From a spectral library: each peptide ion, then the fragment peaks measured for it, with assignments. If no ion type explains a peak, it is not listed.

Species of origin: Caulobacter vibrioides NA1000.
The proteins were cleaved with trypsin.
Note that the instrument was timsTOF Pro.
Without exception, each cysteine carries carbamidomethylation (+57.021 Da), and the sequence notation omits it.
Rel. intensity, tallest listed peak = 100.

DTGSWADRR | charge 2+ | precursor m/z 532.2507
m/z 274.101, Int. 2 "b3"
m/z 331.220, Int. 7 "y2"
m/z 517.284, Int. 3 "y4"
m/z 523.248, Int. 5 "precursor-H2O++"
m/z 523.737, Int. 6 "precursor-NH3++"
m/z 618.250, Int. 1 "b6"
m/z 830.390, Int. 3 "y7-NH3"
m/z 847.417, Int. 3 "y7"
m/z 930.450, Int. 3 "y8-H2O"
m/z 948.466, Int. 22 "y8"
m/z 1063.491, Int. 100 "precursor"
Estimated confidence: high